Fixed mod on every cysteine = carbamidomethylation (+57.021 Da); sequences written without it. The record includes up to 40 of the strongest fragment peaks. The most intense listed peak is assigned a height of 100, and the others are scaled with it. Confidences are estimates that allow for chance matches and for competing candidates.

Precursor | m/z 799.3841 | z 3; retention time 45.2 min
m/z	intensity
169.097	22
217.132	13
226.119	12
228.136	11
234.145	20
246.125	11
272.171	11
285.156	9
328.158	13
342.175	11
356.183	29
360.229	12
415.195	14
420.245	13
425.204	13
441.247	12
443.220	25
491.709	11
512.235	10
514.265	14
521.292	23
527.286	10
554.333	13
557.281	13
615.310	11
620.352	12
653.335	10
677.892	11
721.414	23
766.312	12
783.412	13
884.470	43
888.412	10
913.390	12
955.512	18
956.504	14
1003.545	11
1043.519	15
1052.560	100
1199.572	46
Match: IGSNAYCFSACLPAYTVTSVSK (90%)
Modifications: only the fixed ones | Molecular formula: C105H162N26O34S2 | Intensity explained: 46% | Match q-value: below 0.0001 | Organism: Saccharomyces cerevisiae
Assigned peaks:
169.10	internal PA
234.15	y2
420.25	y4
443.22	b5
521.29	y5
620.35	y6
721.41	y7
766.31	b7
884.47	y8
913.39	b8
955.51	y9
1052.56	y10

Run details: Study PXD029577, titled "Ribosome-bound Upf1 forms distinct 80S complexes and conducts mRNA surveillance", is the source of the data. The analysed material came from Saccharomyces cerevisiae. RNase I-digested lysates; anti-FLAG immunopurification of ribosomes; sucrose cushion pelleting; short SDS-PAGE, in-gel trypsin digestion; nanoLC C18 reversed-phase, 60 min gradient; data-dependent HCD MS/MS on Orbitrap Fusion Lumos or Q Exactive. Sample conditions: method: Orbitrap Fusion Lumos, C-terminal FLAG tag dataset. Digest: trypsin.